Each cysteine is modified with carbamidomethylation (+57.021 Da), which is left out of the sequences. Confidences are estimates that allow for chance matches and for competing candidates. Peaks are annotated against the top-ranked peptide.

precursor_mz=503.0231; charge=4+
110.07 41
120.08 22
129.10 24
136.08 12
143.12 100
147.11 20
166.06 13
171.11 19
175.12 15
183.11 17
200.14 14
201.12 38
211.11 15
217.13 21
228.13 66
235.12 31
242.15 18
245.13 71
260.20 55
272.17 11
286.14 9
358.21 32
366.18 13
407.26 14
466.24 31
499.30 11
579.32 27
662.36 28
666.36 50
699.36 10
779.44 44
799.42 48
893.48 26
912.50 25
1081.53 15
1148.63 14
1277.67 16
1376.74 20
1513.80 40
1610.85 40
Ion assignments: y1 +R = 175.12 | y2 +P = 272.17 | y4 +QV = 499.30 | y5 +Y = 662.36 | y6 +H = 799.42 | y7 +I = 912.50 | y9 +HV = 1148.63 | y10 +E = 1277.67 | y11 +V = 1376.74 | y12 +H = 1513.80 | y13 +P = 1610.85 | b2 +GL = 171.11 | b3 +D = 286.14 | a2 = 143.12 | internal HVE = 366.18 | internal PHVEHV = 699.36 | H immonium = 110.07 | Y immonium = 136.08
Interpretation: GLDIPHVEHVIHYQVPR (confident, 99%)
Precursor mass error: -0.5 ppm; Share of listed intensity explained: 42%; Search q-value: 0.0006

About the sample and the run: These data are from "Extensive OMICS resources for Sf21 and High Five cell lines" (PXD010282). The study covers Spodoptera frugiperda and Trichoplusia ni. Sample details: strain: Sf21; material: cells; extract: tryptic peptides, high pH reversed-phase prefractionated; method: MaxQuant Andromeda peak list, HCD FTMS. Protein cleavage by trypsin. Charge deconvolution was applied to those fragments whose charge was readable.